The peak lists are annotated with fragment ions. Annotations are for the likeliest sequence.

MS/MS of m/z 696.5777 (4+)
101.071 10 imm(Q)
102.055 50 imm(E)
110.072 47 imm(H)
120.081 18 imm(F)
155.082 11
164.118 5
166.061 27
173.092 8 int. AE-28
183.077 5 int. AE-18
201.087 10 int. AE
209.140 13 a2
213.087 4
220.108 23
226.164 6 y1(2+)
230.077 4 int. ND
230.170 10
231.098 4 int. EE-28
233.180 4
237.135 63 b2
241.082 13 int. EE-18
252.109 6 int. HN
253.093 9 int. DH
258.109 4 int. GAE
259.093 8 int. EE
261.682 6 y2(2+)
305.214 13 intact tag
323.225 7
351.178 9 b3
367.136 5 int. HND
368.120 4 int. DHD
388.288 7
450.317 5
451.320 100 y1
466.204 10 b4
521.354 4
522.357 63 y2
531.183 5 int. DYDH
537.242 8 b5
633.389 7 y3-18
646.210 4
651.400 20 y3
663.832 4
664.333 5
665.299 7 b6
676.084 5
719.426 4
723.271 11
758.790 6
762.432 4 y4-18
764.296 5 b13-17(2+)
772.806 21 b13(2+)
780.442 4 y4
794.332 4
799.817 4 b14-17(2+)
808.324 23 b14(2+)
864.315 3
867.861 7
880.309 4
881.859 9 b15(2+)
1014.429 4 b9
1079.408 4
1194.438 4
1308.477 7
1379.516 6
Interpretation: VHNDAQSFDYDHDAFLGAEEAK(tmtpro), probability 99%
Chemical formula: C116[13C]7H176N30[15N]2O42; Calculated mass: 2782.2795 Da; Error: +0.8 ppm; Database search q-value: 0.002; Organism: Homo sapiens; Measured neutral mass: 2782.282 Da

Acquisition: This sample is of Homo sapiens origin. Enzymatic digestion was performed using trypsin. Measured on Q Exactive (HCD).